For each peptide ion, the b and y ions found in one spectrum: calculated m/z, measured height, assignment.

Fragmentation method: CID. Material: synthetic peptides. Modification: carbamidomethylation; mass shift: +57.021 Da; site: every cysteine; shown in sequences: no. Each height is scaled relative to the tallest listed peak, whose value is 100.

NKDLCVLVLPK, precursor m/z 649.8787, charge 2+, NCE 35
243.145   10 = b(2)
244.166   33 = y(2)
285.205   1 = y(5)++
316.147   1 = b(5)++
357.250   27 = y(3)
358.172   14 = b(3)
365.681   1 = b(6)++
414.754   1 = y(7)++
422.223   1 = b(7)++
456.318   10 = y(4)
471.256   10 = b(4)
471.296   10 = y(8)++
528.299   1 = b(9)++
569.402   14 = y(5)
576.826   1 = b(10)++
592.857   17 = y(10)++
631.287   6 = b(5)
668.471   9 = y(6)
730.355   9 = b(6)
828.501   31 = y(7)
843.439   10 = b(7)
941.585   35 = y(8)
942.508   50 = b(8)
1055.592   57 = b(9)
1056.612   100 = y(9)
1152.645   1 = b(10)
1184.707   1 = y(10)

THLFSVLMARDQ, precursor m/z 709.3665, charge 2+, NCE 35
239.114   25 = b(2)
262.103   15 = y(2)
343.187   3 = b(6)++
352.198   32 = b(3)
367.187   1 = y(6)++
418.204   17 = y(3)
460.237   2 = y(8)++
465.249   3 = b(8)++
489.242   25 = y(4)
499.266   14 = b(4)
578.818   37 = b(10)++
586.298   17 = b(5)
590.313   5 = y(10)++
620.282   38 = y(5)
636.332   100 = b(11)++
658.843   18 = y(11)++
685.367   24 = b(6)
733.366   41 = y(6)
798.451   26 = b(7)
832.435   11 = y(7)
919.467   34 = y(8)
929.491   15 = b(8)
1000.528   15 = b(9)
1066.535   48 = y(9)
1156.630   18 = b(10)
1179.619   51 = y(10)
1271.656   41 = b(11)

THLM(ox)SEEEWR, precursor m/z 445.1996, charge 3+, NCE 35
175.119   9 = y(1)
181.103   1 = y(2)++
239.114   3 = b(2)
250.120   5 = b(4)++
293.636   5 = b(5)++
310.145   14 = y(4)++
352.198   4 = b(3)
358.158   49 = b(6)++
361.198   27 = y(2)
374.667   3 = y(5)++
418.183   18 = y(6)++
422.679   45 = b(7)++
487.200   21 = b(8)++
490.241   55 = y(3)
499.233   24 = b(4)
548.242   2 = y(8)++
580.240   6 = b(9)++
586.265   8 = b(5)
616.772   1 = y(9)++
619.283   100 = y(4)
715.308   13 = b(6)
748.326   2 = y(5)
835.358   2 = y(6)
844.351   3 = b(7)
973.393   1 = b(8)

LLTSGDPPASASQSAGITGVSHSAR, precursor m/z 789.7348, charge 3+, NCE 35
227.175   1 = b(2)
235.627   1 = y(4)++
246.156   1 = y(2)
279.143   1 = y(5)++
328.223   2 = b(3)
328.677   2 = y(6)++
333.188   1 = y(3)
357.188   1 = y(7)++
407.712   1 = y(8)++
415.255   1 = b(4)
470.247   1 = y(4)
472.277   1 = b(5)
492.765   1 = y(10)++
528.283   1 = y(11)++
557.279   1 = y(5)
571.799   1 = y(12)++
587.304   11 = b(6)
656.347   1 = y(6)
679.345   1 = y(14)++
684.356   1 = b(7)
713.369   2 = y(7)
714.863   6 = y(15)++
758.379   3 = y(16)++
781.409   1 = b(8)
793.898   1 = y(17)++
814.417   1 = y(8)
842.424   5 = y(18)++
852.446   1 = b(9)
890.950   100 = y(19)++
927.501   1 = y(9)
939.478   1 = b(10)
948.464   11 = y(20)++
976.975   15 = y(21)++
984.522   1 = y(10)
1010.515   1 = b(11)
1018.008   1 = b(22)++
1071.015   30 = y(23)++
1097.547   1 = b(12)
1127.557   1 = y(24)++
1142.591   1 = y(12)
1225.606   1 = b(13)
1270.650   1 = y(13)
1312.638   1 = b(14)
1428.719   1 = y(15)
1440.697   1 = b(16)
1895.921   1 = y(20)